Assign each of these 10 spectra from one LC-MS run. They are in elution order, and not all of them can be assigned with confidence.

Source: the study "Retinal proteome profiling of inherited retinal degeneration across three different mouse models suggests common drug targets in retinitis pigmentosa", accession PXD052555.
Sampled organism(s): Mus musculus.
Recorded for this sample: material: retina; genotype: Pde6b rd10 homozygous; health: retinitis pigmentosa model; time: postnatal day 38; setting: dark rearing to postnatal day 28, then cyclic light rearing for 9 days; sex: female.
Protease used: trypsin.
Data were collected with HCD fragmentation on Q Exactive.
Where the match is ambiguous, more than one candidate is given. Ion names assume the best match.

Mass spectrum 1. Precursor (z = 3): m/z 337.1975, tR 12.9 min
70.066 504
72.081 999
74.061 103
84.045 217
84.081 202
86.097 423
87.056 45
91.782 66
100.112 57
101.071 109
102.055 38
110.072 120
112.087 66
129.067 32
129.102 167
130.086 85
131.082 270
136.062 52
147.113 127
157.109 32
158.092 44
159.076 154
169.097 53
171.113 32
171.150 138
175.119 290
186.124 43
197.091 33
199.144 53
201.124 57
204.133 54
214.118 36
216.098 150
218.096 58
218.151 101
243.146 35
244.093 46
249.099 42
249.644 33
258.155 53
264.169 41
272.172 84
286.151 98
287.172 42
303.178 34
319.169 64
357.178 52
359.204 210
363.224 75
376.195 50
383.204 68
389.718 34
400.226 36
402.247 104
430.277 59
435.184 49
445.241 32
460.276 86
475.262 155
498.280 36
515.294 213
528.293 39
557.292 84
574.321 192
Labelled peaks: none
Putative peptide: unknown

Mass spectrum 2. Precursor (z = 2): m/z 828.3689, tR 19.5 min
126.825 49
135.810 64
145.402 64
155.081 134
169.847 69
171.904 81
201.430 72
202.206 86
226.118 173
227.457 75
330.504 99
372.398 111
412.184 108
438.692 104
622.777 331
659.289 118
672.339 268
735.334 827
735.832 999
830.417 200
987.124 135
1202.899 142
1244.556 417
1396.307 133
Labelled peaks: none
Putative peptide: no reliable match

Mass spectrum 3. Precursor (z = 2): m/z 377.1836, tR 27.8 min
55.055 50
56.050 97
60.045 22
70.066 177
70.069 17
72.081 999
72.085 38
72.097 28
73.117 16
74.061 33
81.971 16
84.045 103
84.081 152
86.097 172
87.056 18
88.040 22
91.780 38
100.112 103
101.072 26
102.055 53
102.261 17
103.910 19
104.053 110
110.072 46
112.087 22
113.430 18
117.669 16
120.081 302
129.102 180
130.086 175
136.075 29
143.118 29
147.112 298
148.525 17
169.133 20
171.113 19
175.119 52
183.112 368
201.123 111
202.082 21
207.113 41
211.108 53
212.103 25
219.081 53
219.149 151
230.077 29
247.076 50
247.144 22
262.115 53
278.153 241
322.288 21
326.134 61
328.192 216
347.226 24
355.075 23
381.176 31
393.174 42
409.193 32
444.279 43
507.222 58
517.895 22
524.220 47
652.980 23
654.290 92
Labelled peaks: none
Putative peptide: no reliable match

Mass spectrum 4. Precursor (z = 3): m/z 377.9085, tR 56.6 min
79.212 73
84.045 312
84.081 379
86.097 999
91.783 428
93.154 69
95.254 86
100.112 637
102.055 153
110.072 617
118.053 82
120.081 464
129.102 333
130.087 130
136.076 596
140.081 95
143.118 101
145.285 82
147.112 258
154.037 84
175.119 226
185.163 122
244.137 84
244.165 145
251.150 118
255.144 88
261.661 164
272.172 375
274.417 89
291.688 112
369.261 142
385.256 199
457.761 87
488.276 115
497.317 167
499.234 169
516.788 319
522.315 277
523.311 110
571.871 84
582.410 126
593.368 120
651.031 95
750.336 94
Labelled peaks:
175.119 y1
272.172 y2
385.256 y3
522.315 y4
261.661 y4(2+)
369.261 b3
497.317 b4
255.144 y2-NH3
84.045 immonium Q-NH3
86.097 immonium L/I
110.072 immonium H
Putative peptide: RLVQIHIPR
Posterior probability: 0.99
Modified residues: none | Matched intensity: 37% | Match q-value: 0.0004

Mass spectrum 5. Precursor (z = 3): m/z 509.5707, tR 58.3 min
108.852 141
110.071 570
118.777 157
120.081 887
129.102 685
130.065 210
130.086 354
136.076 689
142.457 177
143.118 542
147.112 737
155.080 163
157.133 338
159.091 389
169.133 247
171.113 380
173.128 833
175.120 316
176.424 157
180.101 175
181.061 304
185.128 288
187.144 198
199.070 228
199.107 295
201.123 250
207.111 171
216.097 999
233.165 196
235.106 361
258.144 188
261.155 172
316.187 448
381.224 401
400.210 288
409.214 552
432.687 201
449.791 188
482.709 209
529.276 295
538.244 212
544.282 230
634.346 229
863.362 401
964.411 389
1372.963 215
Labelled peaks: none
Putative peptide: unidentified

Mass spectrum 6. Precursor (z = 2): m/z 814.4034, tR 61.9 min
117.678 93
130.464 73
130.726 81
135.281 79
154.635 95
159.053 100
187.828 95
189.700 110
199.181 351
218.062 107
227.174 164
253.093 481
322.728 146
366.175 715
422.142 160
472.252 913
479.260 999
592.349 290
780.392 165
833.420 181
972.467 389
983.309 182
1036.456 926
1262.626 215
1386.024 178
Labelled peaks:
1036.456 y9
1262.626 y11
253.093 b2
366.175 b3
479.260 b4
592.349 b5
199.181 internal LL-CO
227.174 internal LL
Putative peptide: DHLLIPVSNSEM[Oxidation]EK
Posterior probability: 0.90
Modified residues: oxidation on M12 | Matched intensity: 57% | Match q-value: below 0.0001

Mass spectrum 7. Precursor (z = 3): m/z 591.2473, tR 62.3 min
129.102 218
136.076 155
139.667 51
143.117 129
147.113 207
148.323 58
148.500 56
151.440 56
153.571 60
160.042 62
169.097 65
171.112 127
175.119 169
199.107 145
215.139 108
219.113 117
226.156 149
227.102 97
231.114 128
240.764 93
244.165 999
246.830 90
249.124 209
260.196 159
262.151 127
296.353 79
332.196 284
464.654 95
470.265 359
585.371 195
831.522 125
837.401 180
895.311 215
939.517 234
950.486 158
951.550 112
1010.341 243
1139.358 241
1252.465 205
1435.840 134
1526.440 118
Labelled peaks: none
Putative peptide: none found

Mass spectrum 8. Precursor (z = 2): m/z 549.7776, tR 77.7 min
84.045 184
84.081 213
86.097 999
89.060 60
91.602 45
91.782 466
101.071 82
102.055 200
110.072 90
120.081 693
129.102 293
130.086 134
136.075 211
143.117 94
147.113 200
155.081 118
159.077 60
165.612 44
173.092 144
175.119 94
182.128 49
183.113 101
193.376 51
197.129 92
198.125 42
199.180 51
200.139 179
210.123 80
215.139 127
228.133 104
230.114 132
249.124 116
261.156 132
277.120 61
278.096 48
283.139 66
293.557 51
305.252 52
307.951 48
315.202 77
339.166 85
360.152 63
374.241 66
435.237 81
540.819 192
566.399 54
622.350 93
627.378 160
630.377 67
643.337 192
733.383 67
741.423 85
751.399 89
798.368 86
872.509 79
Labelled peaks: none
Putative peptide: no reliable match

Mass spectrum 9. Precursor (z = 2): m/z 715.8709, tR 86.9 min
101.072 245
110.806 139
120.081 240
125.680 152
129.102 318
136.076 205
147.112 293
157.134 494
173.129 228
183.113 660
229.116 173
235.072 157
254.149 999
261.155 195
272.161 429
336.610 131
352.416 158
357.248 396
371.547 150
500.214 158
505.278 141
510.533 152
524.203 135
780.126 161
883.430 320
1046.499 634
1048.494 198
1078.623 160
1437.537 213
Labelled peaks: none
Putative peptide: no reliable match

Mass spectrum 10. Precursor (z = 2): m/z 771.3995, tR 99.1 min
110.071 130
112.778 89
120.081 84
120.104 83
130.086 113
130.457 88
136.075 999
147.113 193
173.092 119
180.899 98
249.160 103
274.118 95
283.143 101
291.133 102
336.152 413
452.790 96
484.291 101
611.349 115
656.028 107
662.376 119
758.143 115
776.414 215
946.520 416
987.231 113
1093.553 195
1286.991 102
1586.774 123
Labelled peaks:
147.113 y1
662.376 y6
776.414 y7
946.520 y9
1093.553 y10
173.092 b2
336.152 b3
130.086 y1-NH3
136.075 immonium Y
Putative peptide: TAYLM[Oxidation]GLNSSDLLK
Posterior probability: 0.99
Modified residues: oxidation on M5 | Matched intensity: 60% | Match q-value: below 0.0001